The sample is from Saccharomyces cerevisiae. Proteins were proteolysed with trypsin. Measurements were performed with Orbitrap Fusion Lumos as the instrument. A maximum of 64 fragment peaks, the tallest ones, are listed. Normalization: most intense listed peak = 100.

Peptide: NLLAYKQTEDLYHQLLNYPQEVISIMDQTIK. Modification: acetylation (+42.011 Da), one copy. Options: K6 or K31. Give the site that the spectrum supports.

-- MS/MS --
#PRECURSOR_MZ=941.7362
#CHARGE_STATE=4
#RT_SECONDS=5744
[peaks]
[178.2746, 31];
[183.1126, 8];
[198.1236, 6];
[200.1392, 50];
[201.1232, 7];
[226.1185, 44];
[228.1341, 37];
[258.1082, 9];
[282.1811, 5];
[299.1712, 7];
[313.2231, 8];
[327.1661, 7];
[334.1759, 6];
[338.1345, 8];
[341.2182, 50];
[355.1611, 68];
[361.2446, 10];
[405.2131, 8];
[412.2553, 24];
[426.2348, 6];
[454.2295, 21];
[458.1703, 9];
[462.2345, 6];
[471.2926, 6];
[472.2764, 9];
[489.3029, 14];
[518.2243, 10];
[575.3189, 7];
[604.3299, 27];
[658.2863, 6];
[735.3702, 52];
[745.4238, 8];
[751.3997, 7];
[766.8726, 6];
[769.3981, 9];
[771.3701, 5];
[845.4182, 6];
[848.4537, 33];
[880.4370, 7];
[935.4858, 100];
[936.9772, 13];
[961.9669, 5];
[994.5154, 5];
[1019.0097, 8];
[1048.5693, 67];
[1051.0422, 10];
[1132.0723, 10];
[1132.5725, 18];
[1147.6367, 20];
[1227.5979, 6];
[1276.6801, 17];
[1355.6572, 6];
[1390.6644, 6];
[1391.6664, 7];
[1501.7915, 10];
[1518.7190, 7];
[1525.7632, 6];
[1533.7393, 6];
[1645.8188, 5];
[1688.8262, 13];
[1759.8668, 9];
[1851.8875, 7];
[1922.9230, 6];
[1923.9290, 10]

The peptide is NLLAYK(ac)QTEDLYHQLLNYPQEVISIMDQTIK; the site is K6. Placement on K6 fits y6 at 735.3702, y8 at 935.4858 and y9 at 1048.5693; placement on K31 does not.

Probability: 0.90
Explained peaks: 361.2446 y3 +TIK; 489.3029 y4 +Q; 604.3299 y5 +D; 735.3702 y6 +M; 848.4537 y7 +I; 935.4858 y8 +S; 1048.5693 y9 +I; 1147.6367 y10 +V; 1276.6801 y11 +E; 1501.7915 y13 +PQ; 751.3997 y13^2; 228.1341 b2 +NL; 341.2182 b3 +L; 412.2553 b4 +A; 575.3189 b5 +Y; 745.4238 b6 +K(ac); 1759.8668 b14; 880.4370 b14^2; 936.9772 b15^2 +L; 1132.0723 b18^2 +LNY; 471.2926 y4-H2O; 472.2764 y4-NH3; 994.5154 y17-NH3^2; 200.1392 a2; 313.2231 a3; 183.1126 int IS-H2O; 198.1236 int PQ-CO; 201.1232 int IS; 226.1185 int PQ; 258.1082 int QE; 299.1712 int K(ac)Q; 334.1759 int YK(ac); 355.1611 int PQE; 405.2131 int AYK(ac); 454.2295 int PQEV; 462.2345 int YK(ac)Q; 518.2243 int YPQE; 1132.5725 b18^2 13C